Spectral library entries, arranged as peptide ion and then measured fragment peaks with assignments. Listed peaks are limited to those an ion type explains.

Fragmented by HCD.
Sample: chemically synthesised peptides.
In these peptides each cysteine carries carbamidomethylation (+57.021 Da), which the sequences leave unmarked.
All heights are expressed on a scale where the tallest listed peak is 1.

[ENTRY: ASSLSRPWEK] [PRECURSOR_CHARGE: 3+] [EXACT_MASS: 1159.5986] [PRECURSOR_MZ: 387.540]
x=129.1024 i=0.72 label=y1-18
x=130.0865 i=0.58 label=y1-17
x=131.0815 i=0.61 label=a2
x=147.0766 i=0.21 label=internal SS-28
x=147.1130 i=0.68 label=y1
x=159.0768 i=0.35 label=b2
x=173.1286 i=1.00 label=internal SL-28
x=175.0716 i=0.16 label=internal SS
x=201.1235 i=0.37 label=internal SL
x=228.0970 i=0.06 label=b3-18
x=244.1404 i=0.10 label=internal SR
x=256.1447 i=0.08 label=internal PW-28
x=258.1448 i=0.32 label=y2-18
x=276.1552 i=0.15 label=y2
x=284.1393 i=0.12 label=internal PW
x=357.2231 i=0.07 label=internal LSR
x=401.7138 i=0.25 label=y6^2+
x=413.1812 i=0.12 label=internal PWE
x=444.2579 i=0.16 label=internal SLSR
x=458.2559 i=0.25 label=y7^2+
x=492.7674 i=0.06 label=y8-18^2+
x=501.7721 i=0.44 label=y8^2+
x=527.2737 i=0.16 label=internal SRPW
x=541.2748 i=0.08 label=y4-18
x=545.2880 i=0.29 label=y9^2+
x=559.2872 i=0.24 label=y4
x=715.3877 i=0.09 label=y5
x=784.4105 i=0.13 label=y6-18
x=802.4206 i=0.92 label=y6
Estimated probability: 99%

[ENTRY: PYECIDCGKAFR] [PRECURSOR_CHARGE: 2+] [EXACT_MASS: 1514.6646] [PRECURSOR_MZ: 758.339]
x=175.1189 i=0.25 label=y1
x=233.1282 i=0.51 label=a2
x=261.1228 i=0.42 label=b2
x=322.1849 i=0.16 label=y2
x=390.1658 i=0.58 label=b3
x=393.2237 i=0.44 label=y3
x=521.3166 i=0.07 label=y4
x=550.1942 i=0.24 label=b4
x=563.7554 i=0.19 label=y9^2+
x=578.3364 i=0.17 label=y5
x=619.2747 i=0.15 label=y10-18^2+
x=628.2811 i=0.87 label=y10^2+
x=635.2867 i=0.10 label=a5
x=663.2773 i=0.28 label=b5
x=709.8139 i=0.65 label=y11^2+
x=738.3712 i=1.00 label=y6
x=778.3068 i=0.80 label=b6
x=853.3981 i=0.79 label=y7
x=966.4935 i=0.31 label=y8
x=1123.4478 i=0.20 label=b9
x=1126.5151 i=0.56 label=y9
x=1194.4875 i=0.06 label=b10
x=1255.5571 i=0.39 label=y10
x=1341.5494 i=0.11 label=b11
x=1418.5975 i=0.12 label=y11
Estimated probability: 99%

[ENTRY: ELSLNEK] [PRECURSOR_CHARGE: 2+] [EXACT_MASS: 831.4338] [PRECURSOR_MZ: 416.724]
x=102.0550 i=0.02 label=a1
x=129.1022 i=0.13 label=y1-18
x=130.0863 i=0.07 label=y1-17
x=147.1128 i=0.18 label=y1
x=173.1284 i=0.33 label=internal LS-28
x=183.1130 i=0.02 label=internal LS-18
x=200.1390 i=0.02 label=internal LN-28
x=201.1233 i=0.17 label=internal LS
x=215.1388 i=0.60 label=a2
x=216.0977 i=0.06 label=internal NE-28
x=225.1232 i=0.15 label=b2-18
x=226.0822 i=0.05 label=internal NE-18
x=228.1347 i=0.04 label=internal LN
x=243.1335 i=0.08 label=b2
x=244.0926 i=0.14 label=internal NE
x=258.1444 i=0.21 label=y2-18
x=276.1551 i=0.22 label=y2
x=295.6598 i=0.04 label=y5^2+
x=312.1547 i=0.10 label=b3-18
x=315.1658 i=0.09 label=internal SLN
x=357.1772 i=0.02 label=internal LNE
x=372.1892 i=0.04 label=y3-18
x=373.1714 i=0.24 label=y3-17
x=390.1979 i=0.71 label=y3
x=444.2069 i=0.06 label=internal SLNE
x=486.2538 i=0.03 label=y4-17
x=503.2821 i=0.28 label=y4
x=572.3038 i=0.06 label=y5-18
x=573.2929 i=0.07 label=y5-17
x=590.3141 i=1.00 label=y5
x=703.4001 i=0.05 label=y6
Estimated probability: 99%